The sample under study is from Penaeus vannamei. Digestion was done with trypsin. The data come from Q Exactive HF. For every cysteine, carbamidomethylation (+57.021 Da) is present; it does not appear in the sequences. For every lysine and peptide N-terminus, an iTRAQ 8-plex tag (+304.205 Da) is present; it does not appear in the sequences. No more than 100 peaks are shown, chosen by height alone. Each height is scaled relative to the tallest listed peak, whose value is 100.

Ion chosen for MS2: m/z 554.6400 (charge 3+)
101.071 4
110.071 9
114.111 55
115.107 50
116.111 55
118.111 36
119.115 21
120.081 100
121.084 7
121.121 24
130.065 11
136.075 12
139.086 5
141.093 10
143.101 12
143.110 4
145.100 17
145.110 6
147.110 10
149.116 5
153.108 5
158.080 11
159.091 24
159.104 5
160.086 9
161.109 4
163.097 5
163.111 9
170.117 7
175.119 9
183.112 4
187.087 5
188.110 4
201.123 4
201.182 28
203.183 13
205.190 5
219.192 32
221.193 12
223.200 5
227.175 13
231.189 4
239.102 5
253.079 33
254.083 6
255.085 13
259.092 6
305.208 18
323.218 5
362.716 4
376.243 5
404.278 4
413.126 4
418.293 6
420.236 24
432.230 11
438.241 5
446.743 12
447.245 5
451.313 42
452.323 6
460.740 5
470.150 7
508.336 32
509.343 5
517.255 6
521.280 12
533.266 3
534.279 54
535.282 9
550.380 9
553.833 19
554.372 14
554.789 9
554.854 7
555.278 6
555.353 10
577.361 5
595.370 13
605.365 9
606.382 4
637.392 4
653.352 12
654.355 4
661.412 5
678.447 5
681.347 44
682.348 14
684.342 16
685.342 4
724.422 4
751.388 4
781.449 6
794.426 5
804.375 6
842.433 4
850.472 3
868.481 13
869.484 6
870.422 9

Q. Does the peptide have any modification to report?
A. No modification to report.

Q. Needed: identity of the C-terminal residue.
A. K, lysine.

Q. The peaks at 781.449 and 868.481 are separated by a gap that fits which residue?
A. It works out to 87.032, which fits serine (S) (residue mass 87.032).

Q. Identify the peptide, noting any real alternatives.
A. NDFLSGCLK (prob. 98%)

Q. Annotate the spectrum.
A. 116.111 (tag reporter) | 114.111 (tag reporter) | 534.279 (b2) | 115.107 (tag reporter) | 681.347 (b3) | 451.313 (y1) | 118.111 (tag reporter) | 121.121 (tag reporter) | 119.115 (tag reporter) | 305.208 (cleaved tag) | 682.348 (b3 isotope) | 868.481 (y5) | 653.352 (a3) | 535.282 (b2 isotope) | 517.255 (b2-NH3) | 869.484 (y5 isotope) | 781.449 (y4) | 794.426 (b4) | 362.716 (y3++) | 654.355 (a3 isotope) | 724.422 (y3) | 850.472 (y5-H2O)

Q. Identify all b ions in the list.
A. b2, b3 and b4.